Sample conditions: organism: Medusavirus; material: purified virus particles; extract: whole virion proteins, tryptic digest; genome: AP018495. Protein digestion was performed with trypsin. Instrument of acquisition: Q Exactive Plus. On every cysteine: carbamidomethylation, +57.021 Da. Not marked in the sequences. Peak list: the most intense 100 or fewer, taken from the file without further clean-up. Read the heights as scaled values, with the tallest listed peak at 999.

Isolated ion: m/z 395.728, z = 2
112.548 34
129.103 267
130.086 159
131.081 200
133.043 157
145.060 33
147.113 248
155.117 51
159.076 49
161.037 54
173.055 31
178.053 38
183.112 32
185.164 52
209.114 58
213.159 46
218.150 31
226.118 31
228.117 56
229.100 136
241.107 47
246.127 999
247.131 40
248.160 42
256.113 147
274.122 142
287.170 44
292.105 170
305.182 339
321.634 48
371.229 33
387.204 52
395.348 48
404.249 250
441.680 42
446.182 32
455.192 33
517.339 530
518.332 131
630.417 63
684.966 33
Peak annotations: y1 (147.113) | y2 (248.160) | y3 (305.182) | y4 (404.249) | y5 (517.339) | y6 (630.417) | b2 (274.122) | b3 (387.204) | y1-H2O (129.103) | y1-NH3 (130.086) | y3-H2O (287.170) | b2-H2O (256.113) | a1 (133.043) | a2 (246.127) | internal GT-CO (131.081) | internal GT (159.076) | internal LV-CO (185.164) | internal LV (213.159) | internal LVGT (371.229) | a2 iso1 (247.131)
Hits:
1) CILVGTK, 99%
Chemical formula: C34H63N9O10S
Cleavages seen: 6 of 6
Precursor neutral mass: 789.441 Da